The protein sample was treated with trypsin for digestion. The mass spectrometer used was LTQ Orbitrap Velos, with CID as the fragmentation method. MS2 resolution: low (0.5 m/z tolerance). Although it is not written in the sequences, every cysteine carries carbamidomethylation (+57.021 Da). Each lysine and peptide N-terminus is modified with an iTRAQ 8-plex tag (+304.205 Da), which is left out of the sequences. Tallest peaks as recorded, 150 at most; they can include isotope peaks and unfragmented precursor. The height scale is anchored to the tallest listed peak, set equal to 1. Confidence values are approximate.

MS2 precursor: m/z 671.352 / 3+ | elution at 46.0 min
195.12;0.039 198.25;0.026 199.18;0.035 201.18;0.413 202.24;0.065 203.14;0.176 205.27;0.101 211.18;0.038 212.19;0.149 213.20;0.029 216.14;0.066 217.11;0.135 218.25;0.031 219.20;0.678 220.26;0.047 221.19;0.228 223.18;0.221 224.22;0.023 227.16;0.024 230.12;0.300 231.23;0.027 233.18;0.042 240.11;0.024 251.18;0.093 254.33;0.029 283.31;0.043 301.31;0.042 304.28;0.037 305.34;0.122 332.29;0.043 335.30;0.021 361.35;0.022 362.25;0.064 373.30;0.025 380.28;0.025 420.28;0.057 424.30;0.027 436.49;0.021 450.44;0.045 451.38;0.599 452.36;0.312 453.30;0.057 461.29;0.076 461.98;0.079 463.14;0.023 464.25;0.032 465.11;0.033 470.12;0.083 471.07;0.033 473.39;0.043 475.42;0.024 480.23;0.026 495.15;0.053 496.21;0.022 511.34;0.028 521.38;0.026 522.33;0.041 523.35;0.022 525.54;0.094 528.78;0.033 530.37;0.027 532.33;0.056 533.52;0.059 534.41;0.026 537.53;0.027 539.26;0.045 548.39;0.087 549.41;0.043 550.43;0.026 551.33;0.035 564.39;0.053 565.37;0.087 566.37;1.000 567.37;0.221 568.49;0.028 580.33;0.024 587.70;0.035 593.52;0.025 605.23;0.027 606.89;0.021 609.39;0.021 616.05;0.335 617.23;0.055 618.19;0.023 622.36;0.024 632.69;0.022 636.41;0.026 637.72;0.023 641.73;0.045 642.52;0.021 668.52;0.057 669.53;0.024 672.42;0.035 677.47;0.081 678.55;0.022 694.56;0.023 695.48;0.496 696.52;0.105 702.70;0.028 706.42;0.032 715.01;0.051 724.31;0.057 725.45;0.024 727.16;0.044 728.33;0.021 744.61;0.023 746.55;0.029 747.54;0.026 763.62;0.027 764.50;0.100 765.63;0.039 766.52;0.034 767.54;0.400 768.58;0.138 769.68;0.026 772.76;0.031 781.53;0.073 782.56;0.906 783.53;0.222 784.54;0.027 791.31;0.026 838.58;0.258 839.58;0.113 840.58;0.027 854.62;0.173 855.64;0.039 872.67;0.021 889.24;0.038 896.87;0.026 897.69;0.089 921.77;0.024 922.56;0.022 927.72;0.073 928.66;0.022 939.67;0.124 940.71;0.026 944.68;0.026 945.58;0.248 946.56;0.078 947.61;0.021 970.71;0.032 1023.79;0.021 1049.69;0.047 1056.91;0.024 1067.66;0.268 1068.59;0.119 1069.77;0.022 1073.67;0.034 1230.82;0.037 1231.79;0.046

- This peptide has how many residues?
  Peptide length = 12 residues.

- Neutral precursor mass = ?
  2011.034 Da, where the mass equals 3 times (m/z − 1.00728).

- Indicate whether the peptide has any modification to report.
  None.

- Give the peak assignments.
  y1 at 451.38, y2 at 566.37, y3 at 695.48, y4 at 782.56, y5 at 945.58, y6 at 1073.67, b3 at 668.52, b4 at 767.54, b5 at 838.58, b6 at 939.67, b7 at 1067.66, b8++ at 616.05, y2-H2O at 548.39, y3-H2O at 677.47, y4-H2O at 764.50, b7-H2O++ at 525.54, y2 M+1 at 567.37, b3 M+1 at 669.53, y3-H2O M+1 at 678.55, y3 M+1 at 696.52, y4-H2O M+1 at 765.63, b4 M+1 at 768.58, y4 M+1 at 783.53, b5 M+1 at 839.58, b6 M+1 at 940.71, y5 M+1 at 946.56, b7 M+1 at 1068.59

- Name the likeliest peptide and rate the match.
  FSEVATQYSEDK
How sure: 99%
Competing matches: none close

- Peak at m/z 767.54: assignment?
  The peak at m/z 767.54 belongs to b4, i.e. the first 4 residues (FSEV), charge 1+.

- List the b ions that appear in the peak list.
  b3, b4, b5, b6, b7 and b8.